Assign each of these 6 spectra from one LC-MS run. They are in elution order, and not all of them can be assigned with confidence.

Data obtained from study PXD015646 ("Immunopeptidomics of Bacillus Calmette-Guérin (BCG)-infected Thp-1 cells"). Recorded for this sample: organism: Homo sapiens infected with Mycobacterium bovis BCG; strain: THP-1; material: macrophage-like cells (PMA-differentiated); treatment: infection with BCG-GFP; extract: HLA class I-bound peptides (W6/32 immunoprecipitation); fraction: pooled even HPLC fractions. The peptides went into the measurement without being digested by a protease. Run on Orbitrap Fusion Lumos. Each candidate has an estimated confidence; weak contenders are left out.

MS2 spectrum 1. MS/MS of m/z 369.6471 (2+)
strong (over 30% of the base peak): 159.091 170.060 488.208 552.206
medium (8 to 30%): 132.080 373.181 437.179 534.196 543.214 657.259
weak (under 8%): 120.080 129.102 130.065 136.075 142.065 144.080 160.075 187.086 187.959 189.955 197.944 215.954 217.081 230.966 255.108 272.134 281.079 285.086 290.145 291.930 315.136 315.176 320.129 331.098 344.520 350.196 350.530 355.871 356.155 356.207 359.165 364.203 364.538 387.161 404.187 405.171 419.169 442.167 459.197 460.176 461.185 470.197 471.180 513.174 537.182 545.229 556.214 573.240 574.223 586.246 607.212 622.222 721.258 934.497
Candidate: none found

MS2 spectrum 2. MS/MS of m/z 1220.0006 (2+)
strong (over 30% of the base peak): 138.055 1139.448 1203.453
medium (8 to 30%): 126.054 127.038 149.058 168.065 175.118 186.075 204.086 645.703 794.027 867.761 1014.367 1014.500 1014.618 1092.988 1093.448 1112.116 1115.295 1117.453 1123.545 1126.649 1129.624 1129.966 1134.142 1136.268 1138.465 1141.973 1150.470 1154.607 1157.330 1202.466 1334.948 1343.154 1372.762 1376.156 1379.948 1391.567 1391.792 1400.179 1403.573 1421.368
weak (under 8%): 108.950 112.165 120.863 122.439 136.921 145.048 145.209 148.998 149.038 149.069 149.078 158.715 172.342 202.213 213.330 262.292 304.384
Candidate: no reliable match

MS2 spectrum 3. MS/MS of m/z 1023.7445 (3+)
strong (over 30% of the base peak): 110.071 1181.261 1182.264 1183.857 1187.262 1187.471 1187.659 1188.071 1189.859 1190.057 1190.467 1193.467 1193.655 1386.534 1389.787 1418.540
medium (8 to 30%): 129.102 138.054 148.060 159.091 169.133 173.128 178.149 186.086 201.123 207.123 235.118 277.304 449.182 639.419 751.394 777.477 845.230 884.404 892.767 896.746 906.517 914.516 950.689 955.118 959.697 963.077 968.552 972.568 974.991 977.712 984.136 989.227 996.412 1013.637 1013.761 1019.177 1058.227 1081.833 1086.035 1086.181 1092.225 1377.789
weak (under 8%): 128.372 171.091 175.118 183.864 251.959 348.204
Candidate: unassigned

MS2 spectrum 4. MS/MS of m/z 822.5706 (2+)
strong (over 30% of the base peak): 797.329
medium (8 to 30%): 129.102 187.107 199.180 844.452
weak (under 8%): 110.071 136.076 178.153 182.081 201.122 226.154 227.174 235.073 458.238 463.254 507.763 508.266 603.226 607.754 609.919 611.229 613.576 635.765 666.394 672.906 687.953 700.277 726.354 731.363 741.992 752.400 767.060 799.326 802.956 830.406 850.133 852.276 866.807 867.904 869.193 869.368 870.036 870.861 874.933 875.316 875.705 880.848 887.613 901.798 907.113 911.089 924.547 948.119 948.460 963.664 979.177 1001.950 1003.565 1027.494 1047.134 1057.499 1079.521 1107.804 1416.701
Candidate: unknown

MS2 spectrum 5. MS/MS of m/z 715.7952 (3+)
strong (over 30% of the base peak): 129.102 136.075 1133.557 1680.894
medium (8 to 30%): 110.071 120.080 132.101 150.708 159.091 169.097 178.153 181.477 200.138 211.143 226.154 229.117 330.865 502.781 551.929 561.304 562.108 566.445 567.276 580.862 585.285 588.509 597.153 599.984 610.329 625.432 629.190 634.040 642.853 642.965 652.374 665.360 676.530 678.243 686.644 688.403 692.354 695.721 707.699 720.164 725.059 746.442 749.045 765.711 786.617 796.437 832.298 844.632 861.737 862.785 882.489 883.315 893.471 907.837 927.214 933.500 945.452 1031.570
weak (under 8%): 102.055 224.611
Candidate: unassigned

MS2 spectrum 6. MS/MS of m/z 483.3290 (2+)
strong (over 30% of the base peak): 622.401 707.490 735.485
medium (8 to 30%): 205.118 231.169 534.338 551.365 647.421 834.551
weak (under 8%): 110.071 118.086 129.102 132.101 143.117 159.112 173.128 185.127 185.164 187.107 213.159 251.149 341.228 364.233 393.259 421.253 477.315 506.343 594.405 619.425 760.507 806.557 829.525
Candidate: RALPLALVL
Probability correct: 0.90
Assigned peaks:
- 132.101: y1
- 185.127: internal-AL
- 213.159: y2-18
- 231.169: y2
- 341.228: b3
- 421.253: b4-17
- 534.338: b5-17
- 551.365: b5
- 594.405: a6
- 622.401: b6
- 707.490: a7
- 735.485: b7
- 806.557: a8
- 834.551: b8